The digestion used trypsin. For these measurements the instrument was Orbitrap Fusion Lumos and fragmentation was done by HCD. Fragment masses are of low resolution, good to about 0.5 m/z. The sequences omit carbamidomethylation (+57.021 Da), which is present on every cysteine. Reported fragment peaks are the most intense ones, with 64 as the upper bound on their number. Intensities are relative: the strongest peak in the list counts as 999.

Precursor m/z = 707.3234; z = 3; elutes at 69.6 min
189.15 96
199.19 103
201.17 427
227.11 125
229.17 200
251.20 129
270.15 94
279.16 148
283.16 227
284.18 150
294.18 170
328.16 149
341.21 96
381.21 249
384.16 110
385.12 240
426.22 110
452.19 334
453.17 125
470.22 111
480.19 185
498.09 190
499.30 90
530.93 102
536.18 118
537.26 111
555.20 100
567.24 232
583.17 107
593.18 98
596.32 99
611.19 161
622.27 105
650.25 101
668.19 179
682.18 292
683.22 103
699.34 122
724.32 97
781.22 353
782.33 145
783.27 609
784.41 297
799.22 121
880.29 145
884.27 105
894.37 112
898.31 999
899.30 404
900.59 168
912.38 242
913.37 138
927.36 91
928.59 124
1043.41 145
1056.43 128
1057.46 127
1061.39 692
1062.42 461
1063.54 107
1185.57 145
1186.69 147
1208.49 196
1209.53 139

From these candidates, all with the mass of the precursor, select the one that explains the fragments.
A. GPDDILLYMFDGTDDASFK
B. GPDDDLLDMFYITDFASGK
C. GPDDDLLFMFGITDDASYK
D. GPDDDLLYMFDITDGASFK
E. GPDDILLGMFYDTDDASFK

E. Matches among the b and y ions: 14 for A, 2 for B, 7 for C, 6 for D and 20 for E.

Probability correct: 0.99
Fragment annotation: 270.15 [b3] | 294.18 [y2] | 381.21 [y3] | 385.12 [b4] | 452.19 [y4] | 453.17 [y4 M+1] | 480.19 [b5-H2O] | 498.09 [b5] | 567.24 [y5] | 611.19 [b6] | 682.18 [y6] | 683.22 [y6 M+1] | 724.32 [b7] | 781.22 [b8] | 782.33 [b8 M+1] | 783.27 [y7] | 784.41 [y7 M+1] | 880.29 [y8-H2O] | 894.37 [b9-H2O] | 898.31 [y8] | 899.30 [y8 M+1] | 912.38 [b9] | 913.37 [b9 M+1] | 1043.41 [y9-H2O] | 1061.39 [y9] | 1062.42 [y9 M+1] | 1208.49 [y10] | 1209.53 [y10 M+1]